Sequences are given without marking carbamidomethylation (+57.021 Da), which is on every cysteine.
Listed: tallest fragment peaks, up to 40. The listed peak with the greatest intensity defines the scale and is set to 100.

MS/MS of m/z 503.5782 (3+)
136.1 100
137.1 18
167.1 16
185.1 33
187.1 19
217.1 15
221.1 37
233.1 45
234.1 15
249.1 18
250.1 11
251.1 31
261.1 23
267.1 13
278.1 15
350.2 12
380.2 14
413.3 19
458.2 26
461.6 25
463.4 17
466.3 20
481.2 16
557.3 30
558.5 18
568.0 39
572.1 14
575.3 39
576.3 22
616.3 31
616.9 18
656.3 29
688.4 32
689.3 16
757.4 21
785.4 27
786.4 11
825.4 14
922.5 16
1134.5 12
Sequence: YNPPDHEVVAMAR(+10)
Estimated confidence: secure, 99%
Next best: none close
Formula: C59[13C]6H99N15[15N]4O20S
Theoretical neutral mass: 1507.7117 Da
Matched intensity: 46%
Bond coverage: 8 of 12
Residues the ladder does not order: Y1-N2, P4-D5, A10-A12
Interpreted peaks:
136.1 100 Imm-Y
137.1 18 none
167.1 16 y1-H2O
185.1 33 y1
187.1 19 none
217.1 15 none
221.1 37 none
233.1 45 none
234.1 15 none
249.1 18 none
250.1 11 none
251.1 31 none
261.1 23 b2-NH3
267.1 13 none
278.1 15 b2
350.2 12 none
380.2 14 none
413.3 19 none
458.2 26 y4
461.6 25 y8 2+
463.4 17 none
466.3 20 none
481.2 16 none
557.3 30 y5
558.5 18 none
568.0 39 y10 2+
572.1 14 none
575.3 39 none
576.3 22 none
616.3 31 y11 2+
616.9 18 none
656.3 29 y6
688.4 32 none
689.3 16 none
757.4 21 none
785.4 27 y7
786.4 11 y7 13C
825.4 14 none
922.5 16 y8
1134.5 12 y10

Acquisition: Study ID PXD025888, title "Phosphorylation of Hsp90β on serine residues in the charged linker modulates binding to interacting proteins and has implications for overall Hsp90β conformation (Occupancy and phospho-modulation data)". Origin (species): Homo sapiens. What were the spectra measured on? Orbitrap Fusion. Expect fragment mass errors of up to 0.5 m/z.